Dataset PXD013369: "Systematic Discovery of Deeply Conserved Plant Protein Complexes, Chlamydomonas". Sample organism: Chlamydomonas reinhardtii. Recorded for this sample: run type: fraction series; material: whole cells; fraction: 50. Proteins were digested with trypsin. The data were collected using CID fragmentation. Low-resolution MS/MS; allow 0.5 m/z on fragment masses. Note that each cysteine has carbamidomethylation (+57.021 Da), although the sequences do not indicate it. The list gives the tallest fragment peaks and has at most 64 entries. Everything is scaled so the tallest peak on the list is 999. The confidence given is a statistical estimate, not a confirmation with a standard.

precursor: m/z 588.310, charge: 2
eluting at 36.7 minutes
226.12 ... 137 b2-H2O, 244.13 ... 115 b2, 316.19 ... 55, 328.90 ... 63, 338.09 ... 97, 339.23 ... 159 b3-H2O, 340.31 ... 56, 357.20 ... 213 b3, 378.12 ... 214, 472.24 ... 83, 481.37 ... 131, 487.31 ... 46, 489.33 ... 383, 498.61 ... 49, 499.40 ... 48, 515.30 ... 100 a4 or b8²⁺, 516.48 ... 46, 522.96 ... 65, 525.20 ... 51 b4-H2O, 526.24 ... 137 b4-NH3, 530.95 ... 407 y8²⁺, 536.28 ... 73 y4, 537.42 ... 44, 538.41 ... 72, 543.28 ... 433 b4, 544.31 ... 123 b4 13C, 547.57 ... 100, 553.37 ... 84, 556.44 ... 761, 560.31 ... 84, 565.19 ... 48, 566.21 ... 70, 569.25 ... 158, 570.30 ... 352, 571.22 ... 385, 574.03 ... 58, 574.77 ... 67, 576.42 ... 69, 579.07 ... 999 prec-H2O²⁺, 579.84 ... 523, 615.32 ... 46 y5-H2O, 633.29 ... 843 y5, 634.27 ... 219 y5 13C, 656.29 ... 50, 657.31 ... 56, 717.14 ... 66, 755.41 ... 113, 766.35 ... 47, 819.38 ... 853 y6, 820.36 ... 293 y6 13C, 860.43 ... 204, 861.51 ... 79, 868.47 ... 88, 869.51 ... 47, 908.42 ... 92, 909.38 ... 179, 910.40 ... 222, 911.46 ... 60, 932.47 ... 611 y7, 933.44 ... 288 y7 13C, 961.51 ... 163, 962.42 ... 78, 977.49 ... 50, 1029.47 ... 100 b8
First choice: DKLWPM[Oxidation]LEK
Conf.: 0.99
Close rivals: none
Chemical formula: C54H86N12O15S | Intensity explained: 52% | Cleavages seen: 6 of 8 | Protein match: Elongation factor Tu, chloroplastic (CHLRE_12g516200v5, A8JHX9) | Protein positions: 292-300 | Precursor neutral mass: 1174.605 Da | Stretches of unproven order: M6-E8